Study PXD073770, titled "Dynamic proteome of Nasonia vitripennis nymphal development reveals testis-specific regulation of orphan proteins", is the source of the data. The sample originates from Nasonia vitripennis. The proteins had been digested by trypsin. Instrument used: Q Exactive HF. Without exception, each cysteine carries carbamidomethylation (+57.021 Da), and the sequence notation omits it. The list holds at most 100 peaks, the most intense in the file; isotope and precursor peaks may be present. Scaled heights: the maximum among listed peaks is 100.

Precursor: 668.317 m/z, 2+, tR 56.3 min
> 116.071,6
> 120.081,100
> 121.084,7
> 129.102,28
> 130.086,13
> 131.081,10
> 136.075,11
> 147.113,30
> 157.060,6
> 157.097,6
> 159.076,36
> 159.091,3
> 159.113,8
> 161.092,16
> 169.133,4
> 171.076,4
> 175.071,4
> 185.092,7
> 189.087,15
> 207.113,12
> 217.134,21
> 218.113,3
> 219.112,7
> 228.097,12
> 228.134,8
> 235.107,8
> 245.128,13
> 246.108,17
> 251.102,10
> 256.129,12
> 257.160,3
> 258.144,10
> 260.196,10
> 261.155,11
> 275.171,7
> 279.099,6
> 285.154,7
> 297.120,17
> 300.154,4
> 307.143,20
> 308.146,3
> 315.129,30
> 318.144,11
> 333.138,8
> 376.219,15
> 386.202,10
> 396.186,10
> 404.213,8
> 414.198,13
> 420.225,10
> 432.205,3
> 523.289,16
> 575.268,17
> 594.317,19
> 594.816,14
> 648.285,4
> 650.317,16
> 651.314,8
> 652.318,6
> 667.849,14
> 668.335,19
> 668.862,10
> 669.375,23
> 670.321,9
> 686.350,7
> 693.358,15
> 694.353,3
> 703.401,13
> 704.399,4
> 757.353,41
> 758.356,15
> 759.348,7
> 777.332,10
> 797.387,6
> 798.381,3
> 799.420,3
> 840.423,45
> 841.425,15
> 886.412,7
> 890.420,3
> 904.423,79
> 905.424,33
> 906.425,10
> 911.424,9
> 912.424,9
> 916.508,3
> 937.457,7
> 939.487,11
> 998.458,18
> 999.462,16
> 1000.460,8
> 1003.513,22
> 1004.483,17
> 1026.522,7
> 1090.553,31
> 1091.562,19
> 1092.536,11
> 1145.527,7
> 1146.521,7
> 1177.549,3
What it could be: {"TGSSVFSM(ox)FTQK": "99%"}
PTMs: oxidation on M8 | Share of listed intensity explained: 49% | Backbone bonds with an ion: 10 of 11 | Protein match: EF-hand domain-containing protein (100115182, K7IPE2) | Protein's organism: Nasonia vitripennis | Order taken from the database: T1-G2
Explained peaks: F immonium at 120.081, F immonium M+1 at 121.084, y1-H2O at 129.102, y1-NH3 at 130.086, a2 at 131.081, y1 at 147.113, b2 at 159.076, a3 at 218.113, b3-H2O at 228.097, b3 at 246.108, y2-H2O at 257.160, y2-NH3 at 258.144, y2 at 275.171, b4-H2O at 315.129, b4 at 333.138, y3 at 376.219, a5 at 404.213, b5-H2O at 414.198, b5 at 432.205, y4 at 523.289, y5 at 670.321, y6-CH4SO at 693.358, y6 at 757.353, y6 M+1 at 758.356, y7-CH4SO at 840.423, y7-CH4SO M+1 at 841.425, y7-H2O at 886.412, y7 at 904.423, y7 M+1 at 905.424, y7 M+2 at 906.425, y8-CH4SO at 939.487, y9-CH4SO at 1026.522, y10 at 1177.549